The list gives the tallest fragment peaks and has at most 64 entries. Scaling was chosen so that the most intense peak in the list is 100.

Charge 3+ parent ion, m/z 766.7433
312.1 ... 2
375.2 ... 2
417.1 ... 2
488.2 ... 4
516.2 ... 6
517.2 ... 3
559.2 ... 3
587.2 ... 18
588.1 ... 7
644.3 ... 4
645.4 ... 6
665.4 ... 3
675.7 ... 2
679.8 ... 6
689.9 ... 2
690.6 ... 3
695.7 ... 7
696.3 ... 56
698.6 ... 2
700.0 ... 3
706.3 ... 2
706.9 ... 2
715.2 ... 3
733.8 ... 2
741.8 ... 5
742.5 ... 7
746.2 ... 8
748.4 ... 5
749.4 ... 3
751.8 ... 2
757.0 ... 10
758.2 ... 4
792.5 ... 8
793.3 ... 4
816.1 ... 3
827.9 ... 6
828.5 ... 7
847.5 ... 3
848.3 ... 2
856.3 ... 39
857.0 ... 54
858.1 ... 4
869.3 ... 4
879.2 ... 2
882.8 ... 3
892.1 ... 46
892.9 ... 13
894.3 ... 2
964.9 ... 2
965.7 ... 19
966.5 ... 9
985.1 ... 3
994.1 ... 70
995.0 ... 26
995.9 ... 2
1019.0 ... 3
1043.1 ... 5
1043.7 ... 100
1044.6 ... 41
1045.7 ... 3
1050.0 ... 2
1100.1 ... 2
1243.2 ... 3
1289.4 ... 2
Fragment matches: 706.3 -> y12^2 | 792.5 -> y14^2 | 827.9 -> y15^2 | 856.3 -> y16^2 | 892.1 -> y17^2 | 965.7 -> y18^2 | 994.1 -> y19^2 | 1043.7 -> y20^2 | 696.3 -> y20^3 | 516.2 -> b5 | 587.2 -> b6 | 748.4 -> y6-NH3 | 517.2 -> b5+i | 588.1 -> b6+i | 749.4 -> y6-NH3+i
Top hit: VLVGFAGATADAFSLLDRFEAK
Posterior probability: 0.90
Modifications: none | Monoisotopic mass: 2297.2056 Da | Cleavages seen: 8 of 21 | Source protein: ATP-dependent protease subunit HslV (hslV, B2U7X2) | Precursor neutral mass: 2297.208 Da

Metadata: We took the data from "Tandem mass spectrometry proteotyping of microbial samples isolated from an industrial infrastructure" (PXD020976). Proteins were digested with trypsin. Spectrometer: LTQ Orbitrap. Fragment masses are of low resolution, good to about 0.5 m/z.